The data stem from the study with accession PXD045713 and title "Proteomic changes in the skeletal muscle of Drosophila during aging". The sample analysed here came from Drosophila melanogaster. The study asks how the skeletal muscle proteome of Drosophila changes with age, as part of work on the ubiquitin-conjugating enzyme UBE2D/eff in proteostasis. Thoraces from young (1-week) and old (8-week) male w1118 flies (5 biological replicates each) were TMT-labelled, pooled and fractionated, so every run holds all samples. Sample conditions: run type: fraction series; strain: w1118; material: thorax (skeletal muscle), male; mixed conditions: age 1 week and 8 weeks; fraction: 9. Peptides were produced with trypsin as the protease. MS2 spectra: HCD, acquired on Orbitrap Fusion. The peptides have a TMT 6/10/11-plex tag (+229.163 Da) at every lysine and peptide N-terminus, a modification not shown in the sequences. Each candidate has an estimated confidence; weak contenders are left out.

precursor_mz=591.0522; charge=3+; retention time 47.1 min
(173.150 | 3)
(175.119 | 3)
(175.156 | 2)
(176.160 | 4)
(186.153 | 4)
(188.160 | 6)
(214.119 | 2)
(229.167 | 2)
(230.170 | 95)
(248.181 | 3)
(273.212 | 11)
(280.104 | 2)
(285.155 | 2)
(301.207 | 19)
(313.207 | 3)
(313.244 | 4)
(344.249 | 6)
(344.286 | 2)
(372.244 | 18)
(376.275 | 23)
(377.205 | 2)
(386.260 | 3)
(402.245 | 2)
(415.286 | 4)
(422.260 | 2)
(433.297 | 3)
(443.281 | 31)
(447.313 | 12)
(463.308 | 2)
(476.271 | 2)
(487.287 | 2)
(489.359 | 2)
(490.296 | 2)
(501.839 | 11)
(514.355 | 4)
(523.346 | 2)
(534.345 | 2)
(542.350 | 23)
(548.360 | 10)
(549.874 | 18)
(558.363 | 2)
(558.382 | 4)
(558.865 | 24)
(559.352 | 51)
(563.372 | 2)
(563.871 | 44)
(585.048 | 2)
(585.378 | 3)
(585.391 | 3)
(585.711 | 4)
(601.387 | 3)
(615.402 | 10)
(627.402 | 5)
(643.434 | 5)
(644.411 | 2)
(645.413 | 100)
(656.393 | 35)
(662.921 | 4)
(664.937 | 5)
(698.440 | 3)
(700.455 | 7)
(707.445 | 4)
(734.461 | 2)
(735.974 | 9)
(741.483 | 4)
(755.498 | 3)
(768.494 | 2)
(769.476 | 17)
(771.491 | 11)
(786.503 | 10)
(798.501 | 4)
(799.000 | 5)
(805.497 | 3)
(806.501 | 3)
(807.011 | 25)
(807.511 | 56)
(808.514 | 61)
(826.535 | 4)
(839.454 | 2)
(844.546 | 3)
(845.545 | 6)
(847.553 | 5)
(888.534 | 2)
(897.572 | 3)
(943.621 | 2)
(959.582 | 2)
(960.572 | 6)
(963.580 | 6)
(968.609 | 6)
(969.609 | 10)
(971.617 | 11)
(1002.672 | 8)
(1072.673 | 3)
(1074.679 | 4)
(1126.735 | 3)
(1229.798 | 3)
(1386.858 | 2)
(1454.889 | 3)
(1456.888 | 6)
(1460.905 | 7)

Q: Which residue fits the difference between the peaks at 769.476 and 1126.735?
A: Gap 357.259: lysine (K) with a TMT 6/10/11-plex tag, residue mass 357.258.

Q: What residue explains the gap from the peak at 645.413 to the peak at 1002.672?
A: The residue mass of lysine (K) with a TMT 6/10/11-plex tag is 357.258, which matches the gap of 357.259.

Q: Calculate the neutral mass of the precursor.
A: Neutral mass: 1770.135 Da; formula: (m/z − 1.00728) × 3.

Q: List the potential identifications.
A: AAAVNIKPTAK (99%)

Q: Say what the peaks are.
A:
* 645.41 = y4
* 230.17 = whole tag
* 563.87 = b7++
* 656.39 = b5
* 443.28 = b3
* 542.35 = b4
* 376.28 = y1
* 301.21 = b1
* 549.87 = y6-NH3++
* 372.24 = b2
* 769.48 = b6
* 447.31 = y2
* 273.21 = a1
* 501.84 = y5++
* 615.40 = y7++
* 548.36 = y3
* 735.97 = y10++
* 1002.67 = y5
* 700.46 = y9++
* 344.25 = a2
* 664.94 = y8++
* 627.40 = y4-H2O
* 558.38 = y6++
* 415.29 = a3
* 585.71 = precursor-NH3+++ 13C
* 741.48 = a6
* 662.92 = b9++
* 514.36 = a4
* 585.39 = int NIK
* 698.44 = b10++
* 585.38 = precursor-NH3+++
* 1229.80 = y7
* 1126.74 = b7
* 214.12 = int VN
* 585.05 = precursor-H2O+++
* 285.16 = int AVN

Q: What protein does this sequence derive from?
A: T-complex protein 1 subunit delta (CCT4, Q9VK69), residues 5 to 15.

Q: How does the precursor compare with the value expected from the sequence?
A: The calculated m/z is 591.0518, so the error is +0.7 ppm.